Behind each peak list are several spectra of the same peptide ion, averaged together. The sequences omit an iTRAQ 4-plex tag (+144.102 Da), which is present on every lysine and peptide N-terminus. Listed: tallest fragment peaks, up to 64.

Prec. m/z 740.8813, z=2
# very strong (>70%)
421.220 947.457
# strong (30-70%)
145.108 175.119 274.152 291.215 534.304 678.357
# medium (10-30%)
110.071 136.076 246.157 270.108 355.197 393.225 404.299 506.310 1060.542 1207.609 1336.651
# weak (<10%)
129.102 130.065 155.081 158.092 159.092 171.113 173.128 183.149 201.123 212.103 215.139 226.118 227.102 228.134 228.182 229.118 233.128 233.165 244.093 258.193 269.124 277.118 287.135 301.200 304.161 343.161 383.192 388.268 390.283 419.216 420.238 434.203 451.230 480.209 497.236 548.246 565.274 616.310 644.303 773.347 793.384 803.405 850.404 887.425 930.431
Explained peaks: 175.119: y1 +R, 304.161: y2 +E, 451.230: y3 +F, 565.274: y4 +N, 678.357: y5 +I, 793.384: y6 +D, 850.404: y7 +G, 947.457: y8 +P, 1060.542: y9 +L, 1207.609: y10 +F, 274.152: b1 +E, 421.220: b2 +F, 534.304: b3 +L, 803.405: b6 +PGD, 158.092: y1-NH3, 287.135: y2-NH3, 434.203: y3-NH3, 548.246: y4-NH3, 930.431: y8-NH3, 246.157: a1, 393.225: a2, 506.310: a3, 155.081: int(PG), 201.123: int(DI-CO), 228.134: int(IN), 229.118: int(DI), 270.108: int(PGD), 277.118: int(FE), 343.161: int(DIN), 383.192: int(LPGD), 497.236: int(PGDIN), 644.303: int(PGDINF), 145.108: intact tag
Likeliest peptide: EFLPGDINFER
Match confidence: very strong, 99%
Lower-ranked matches: none close
PTMs: only the fixed ones; Elemental formula: C65[13C]3H101N16[15N]O20; Calculated monoisotopic mass: 1479.7480 Da; Order not fixed by the main ion series: none

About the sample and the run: The sample derives from Plasmodium falciparum. Fragmentation mode: HCD.